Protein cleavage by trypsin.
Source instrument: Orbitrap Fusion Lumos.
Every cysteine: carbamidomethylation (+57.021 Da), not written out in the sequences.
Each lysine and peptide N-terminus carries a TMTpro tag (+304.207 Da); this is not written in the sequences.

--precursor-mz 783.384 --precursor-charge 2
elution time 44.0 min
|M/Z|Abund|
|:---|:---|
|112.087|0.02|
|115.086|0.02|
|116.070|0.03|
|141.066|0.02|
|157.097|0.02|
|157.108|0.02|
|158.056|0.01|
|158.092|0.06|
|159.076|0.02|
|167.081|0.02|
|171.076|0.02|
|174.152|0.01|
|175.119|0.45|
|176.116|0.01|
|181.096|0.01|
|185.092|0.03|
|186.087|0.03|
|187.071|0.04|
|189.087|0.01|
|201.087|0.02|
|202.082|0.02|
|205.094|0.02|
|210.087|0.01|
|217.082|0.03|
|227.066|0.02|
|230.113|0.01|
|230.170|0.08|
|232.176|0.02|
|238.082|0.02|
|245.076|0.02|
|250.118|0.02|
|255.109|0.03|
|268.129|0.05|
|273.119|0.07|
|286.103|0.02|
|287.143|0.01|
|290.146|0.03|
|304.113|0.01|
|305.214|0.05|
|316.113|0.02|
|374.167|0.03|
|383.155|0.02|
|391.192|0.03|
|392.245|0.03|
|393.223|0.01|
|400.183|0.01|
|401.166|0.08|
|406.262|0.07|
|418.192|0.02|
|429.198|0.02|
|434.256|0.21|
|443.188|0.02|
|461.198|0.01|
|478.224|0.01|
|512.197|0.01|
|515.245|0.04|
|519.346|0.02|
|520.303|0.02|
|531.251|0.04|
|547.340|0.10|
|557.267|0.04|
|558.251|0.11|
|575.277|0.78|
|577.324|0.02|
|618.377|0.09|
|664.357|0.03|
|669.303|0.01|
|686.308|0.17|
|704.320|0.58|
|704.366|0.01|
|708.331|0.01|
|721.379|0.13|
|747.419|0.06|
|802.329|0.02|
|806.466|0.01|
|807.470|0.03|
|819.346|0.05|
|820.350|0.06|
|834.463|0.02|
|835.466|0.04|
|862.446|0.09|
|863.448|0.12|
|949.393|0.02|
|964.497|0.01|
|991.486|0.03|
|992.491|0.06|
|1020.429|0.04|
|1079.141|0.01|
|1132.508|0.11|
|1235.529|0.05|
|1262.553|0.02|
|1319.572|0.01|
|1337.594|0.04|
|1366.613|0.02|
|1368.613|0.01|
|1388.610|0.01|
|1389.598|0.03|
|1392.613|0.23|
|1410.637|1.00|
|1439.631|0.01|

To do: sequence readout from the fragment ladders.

Neutral mass 1564.753 Da (precursor m/z 783.384, 2+).

Take water plus a proton (19.018) as the start and read the y series from the C-terminus:
y1 175.119: +156.101 = R
y2 290.146: +115.027 = D
y3 391.192: +101.046 = T
y4 478.224: +87.032 = S
y5 575.277: +97.053 = P
y6 704.320: +129.043 = E
y7 819.346: +115.026 = D
y? 1132.508: +313.162 = an unresolved gap
Spacing between the final y ion and MH+: 433.25 = E with the terminal +304.21

The b series is read from the N-terminus and starts from a proton (1.007):
b1 434.256: +433.249 = E with the terminal +304.21
b2 547.340: +113.084 = L/I
b3 618.377: +71.037 = A
b4 747.419: +129.042 = E
b5 862.446: +115.027 = D
b6 991.486: +129.040 = E

It matches ELAEDEPSTDR, which is 1564.754 Da by calculation. Caveat: nothing in these steps tells L from I.

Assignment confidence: 0.99
Fragment assignments: 112.087: imm(R-NH3) | 157.097: int. PS-CO | 157.108: y1-H2O | 158.092: y1-NH3 | 167.081: int. PS-H2O | 171.076: int. ST-H2O | 175.119: y1 | 185.092: int. PS | 189.087: int. ST | 201.087: int. AE | 217.082: int. TD | 227.066: int. ED-H2O | 245.076: int. ED | 273.119: y2-NH3 | 286.103: int. STD-H2O | 290.146: y2 | 304.113: int. STD | 305.214: cleaved tag | 316.113: int. AED | 374.167: y3-NH3 | 391.192: y3 | 401.166: int. PSTD | 406.262: a1 | 429.198: int. LAED | 434.256: b1 | 461.198: y4-NH3 | 478.224: y4 | 519.346: a2 | 547.340: b2 | 557.267: y5-H2O | 558.251: y5-NH3 | 575.277: y5 | 618.377: b3 | 686.308: y6-H2O | 704.320: y6 | 747.419: b4 | 819.346: y7 | 862.446: b5 | 991.486: b6 | 1132.508: y10